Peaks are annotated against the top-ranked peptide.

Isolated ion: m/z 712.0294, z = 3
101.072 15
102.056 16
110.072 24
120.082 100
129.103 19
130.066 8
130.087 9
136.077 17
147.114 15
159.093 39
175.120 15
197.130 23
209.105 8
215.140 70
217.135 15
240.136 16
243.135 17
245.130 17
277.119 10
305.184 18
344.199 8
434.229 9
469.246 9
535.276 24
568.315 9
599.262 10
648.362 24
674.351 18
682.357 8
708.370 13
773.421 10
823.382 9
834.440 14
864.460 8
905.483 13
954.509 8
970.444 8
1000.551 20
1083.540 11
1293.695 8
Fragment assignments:
  147.114 y1
  305.184 y3
  434.229 y4
  535.276 y5
  648.362 y6
  834.440 y7
  905.483 y8
  1293.695 y11
  243.135 b2
  129.103 y1-H2O
  130.087 y1-NH3
  209.105 y4-NH3++
  823.382 b7-H2O
  970.444 b8-H2O
  1083.540 b9-H2O
  102.056 a1
  215.140 a2
  277.119 FE internal
  101.072 Q immonium
  110.072 H immonium
  120.082 F immonium
  159.093 W immonium
Suggested sequence: ELFENAHFIQAWLTESAK, high, 99%
Mods: none; Precursor error: +6.2 ppm; Matched intensity: 67%; Cleavages seen: 9 of 17; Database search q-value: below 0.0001; Protein's organism: Candida albicans; Neutral mass: 2133.066 Da

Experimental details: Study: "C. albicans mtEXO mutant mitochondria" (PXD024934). Derived from Candida albicans. Digestion enzyme: trypsin. The mass spectrometer used was LTQ Orbitrap Elite, with HCD as the fragmentation method.